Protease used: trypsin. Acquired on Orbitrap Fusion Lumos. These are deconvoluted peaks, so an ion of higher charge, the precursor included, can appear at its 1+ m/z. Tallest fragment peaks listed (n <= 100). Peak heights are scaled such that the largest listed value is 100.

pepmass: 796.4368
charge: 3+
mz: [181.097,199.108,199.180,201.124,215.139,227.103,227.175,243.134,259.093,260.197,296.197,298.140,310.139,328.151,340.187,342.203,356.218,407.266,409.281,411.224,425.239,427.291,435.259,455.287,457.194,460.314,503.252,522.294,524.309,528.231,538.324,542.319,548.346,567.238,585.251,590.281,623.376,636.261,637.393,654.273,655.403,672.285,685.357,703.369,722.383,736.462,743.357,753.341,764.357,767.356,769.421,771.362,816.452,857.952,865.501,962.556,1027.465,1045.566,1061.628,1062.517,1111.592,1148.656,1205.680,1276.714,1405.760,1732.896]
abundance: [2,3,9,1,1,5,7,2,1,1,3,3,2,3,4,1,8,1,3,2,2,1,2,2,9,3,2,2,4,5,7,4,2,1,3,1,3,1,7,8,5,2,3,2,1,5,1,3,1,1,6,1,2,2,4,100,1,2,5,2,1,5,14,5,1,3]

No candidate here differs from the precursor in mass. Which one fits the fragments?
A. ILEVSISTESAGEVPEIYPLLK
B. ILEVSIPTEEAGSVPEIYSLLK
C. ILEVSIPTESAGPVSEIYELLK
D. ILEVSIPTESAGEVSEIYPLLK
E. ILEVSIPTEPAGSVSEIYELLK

B, peptide ILEVSIPTEEAGSVPEIYSLLK. Ion types: b and y; matched: 7 for A, 18 for B, 9 for C, 11 for D and 9 for E.

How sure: high, 99%
Fragment matches: 260.197 y2; 460.314 y4; 623.376 y5; 736.462 y6; 865.501 y7; 962.556 y8; 1061.628 y9; 1148.656 y10; 1205.680 y11; 1276.714 y12; 1405.760 y13; 1732.896 y16; 227.175 b2; 356.218 b3; 455.287 b4; 542.319 b5; 655.403 b6; 1111.592 b10; 857.952 y16-H2O^2+; 524.309 b5-H2O; 637.393 b6-H2O; 199.180 a2; 427.291 a4; 181.097 internal-PT-H2O; 199.108 internal-PT; 201.124 internal-SI; 215.139 internal-LE-CO; 227.103 internal-PE; 243.134 internal-LE; 259.093 internal-EE; 310.139 internal-PTE-H2O; 328.151 internal-PTE; 340.187 internal-PEI; 342.203 internal-LEV; 457.194 internal-PTEE; 503.252 internal-PEIY; 528.231 internal-PTEEA; 585.251 internal-PTEEAG; 590.281 internal-PEIYS; 703.369 internal-PEIYSL